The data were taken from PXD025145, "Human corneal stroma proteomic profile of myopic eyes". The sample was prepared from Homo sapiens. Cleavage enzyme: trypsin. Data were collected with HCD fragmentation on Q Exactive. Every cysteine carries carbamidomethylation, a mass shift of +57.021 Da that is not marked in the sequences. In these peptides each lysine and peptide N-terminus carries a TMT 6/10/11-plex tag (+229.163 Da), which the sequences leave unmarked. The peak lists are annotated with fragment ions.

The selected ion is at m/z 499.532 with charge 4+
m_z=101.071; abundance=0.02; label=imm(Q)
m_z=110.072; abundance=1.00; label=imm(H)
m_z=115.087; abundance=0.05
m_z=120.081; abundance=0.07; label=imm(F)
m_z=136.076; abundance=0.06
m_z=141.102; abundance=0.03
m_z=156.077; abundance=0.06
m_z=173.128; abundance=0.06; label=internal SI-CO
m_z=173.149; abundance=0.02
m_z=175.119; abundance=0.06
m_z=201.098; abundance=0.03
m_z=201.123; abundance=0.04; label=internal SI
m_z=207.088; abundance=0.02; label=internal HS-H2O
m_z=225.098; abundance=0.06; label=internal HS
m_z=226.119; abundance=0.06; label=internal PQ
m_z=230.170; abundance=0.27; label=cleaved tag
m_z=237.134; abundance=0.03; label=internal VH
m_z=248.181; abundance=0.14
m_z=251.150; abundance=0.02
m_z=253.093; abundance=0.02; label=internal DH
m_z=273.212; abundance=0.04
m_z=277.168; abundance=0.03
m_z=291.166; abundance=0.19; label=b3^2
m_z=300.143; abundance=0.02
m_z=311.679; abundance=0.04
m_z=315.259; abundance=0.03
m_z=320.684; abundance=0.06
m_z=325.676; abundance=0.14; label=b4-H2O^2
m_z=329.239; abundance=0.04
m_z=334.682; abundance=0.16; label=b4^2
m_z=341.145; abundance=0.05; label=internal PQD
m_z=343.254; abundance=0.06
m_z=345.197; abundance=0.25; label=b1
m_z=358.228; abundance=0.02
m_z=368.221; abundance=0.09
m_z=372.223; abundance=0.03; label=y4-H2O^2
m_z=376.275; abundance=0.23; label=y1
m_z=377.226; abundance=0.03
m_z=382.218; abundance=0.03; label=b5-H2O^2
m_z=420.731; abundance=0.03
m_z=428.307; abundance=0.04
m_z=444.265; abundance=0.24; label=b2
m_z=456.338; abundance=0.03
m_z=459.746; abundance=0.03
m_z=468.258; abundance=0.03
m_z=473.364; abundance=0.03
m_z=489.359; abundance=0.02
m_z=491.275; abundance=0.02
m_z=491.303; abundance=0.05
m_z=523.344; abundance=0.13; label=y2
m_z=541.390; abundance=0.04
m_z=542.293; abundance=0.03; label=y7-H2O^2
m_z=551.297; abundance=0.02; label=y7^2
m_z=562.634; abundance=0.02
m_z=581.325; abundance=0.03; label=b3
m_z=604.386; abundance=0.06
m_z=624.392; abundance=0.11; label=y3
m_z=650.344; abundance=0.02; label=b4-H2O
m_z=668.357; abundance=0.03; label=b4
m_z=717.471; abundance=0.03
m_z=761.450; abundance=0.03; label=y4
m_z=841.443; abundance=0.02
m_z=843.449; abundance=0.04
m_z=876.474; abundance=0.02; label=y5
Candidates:
  N(deam)VHSILPQDHTFK: almost certain
Molecular formula: C85[13C]8H145N21[15N]2O25 | Explained intensity: 70% | Bonds covered: 10 of 12 | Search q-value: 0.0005 | Source protein: MAM domain-containing protein 2 (MAMDC2, Q7Z304) | Organism: Homo sapiens | Residues the ladder does not order: P7-Q8